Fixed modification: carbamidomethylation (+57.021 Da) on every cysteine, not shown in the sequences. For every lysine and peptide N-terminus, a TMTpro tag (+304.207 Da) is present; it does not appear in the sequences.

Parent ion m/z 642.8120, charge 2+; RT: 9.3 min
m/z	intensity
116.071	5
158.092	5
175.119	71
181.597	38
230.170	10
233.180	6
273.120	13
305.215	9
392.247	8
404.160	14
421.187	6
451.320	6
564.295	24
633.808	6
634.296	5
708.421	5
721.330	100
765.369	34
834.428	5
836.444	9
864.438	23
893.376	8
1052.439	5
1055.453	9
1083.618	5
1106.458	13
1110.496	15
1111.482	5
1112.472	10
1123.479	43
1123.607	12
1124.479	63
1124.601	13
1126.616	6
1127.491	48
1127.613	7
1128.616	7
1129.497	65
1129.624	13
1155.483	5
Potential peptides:
- SGDSGGVMDR, probability 99%
Mods: only the fixed ones
Theoretical neutral mass: 1283.6101 Da
Bond coverage: 6 of 9
Protein: Peroxisomal ATPase PEX6 (Pex6, Q99LC9)
Protein positions: 816-825
Protein's organism: Mus musculus
Precursor neutral mass: 1283.609 Da
Order not fixed by the main ion series: G2-D3, M8-D9
Peak annotations: 158.092 y1-NH3, 175.119 y1, 273.120 y2-NH3, 305.215 cleaved tag, 392.247 b1, 404.160 y3-NH3, 421.187 y3, 564.295 b3, 633.808 prec-H2O 2+, 634.296 y6, 721.330 y7, 765.369 b6, 836.444 a7, 864.438 b7, 893.376 y9, 1110.496 b9, 1111.482 b9 13C

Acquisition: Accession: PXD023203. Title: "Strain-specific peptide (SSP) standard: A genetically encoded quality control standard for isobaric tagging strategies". Source species: Mus musculus. A TMTpro 16-plex reference sample built from liver proteomes of eight genetically divergent mouse strains serves as a standard to measure reporter-ion interference, using peptides carrying strain-specific missense variants. The same mixed standard was injected in triplicate with three acquisition methods (high-resolution MS2, SPS-MS3, real-time-search MS3), each with and without FAIMS ion mobility. The sample: material: liver; mixed channels: liver from 8 mouse strains (129S1/SvImJ, A/J, C57BL/6J, CAST/EiJ, NOD/ShiLtJ, NZO/HlLtJ, PWK/PhJ, WSB/EiJ). The peptides come from proteins digested with trypsin. The measurements used Orbitrap Eclipse as the mass spectrometer and HCD for fragmentation.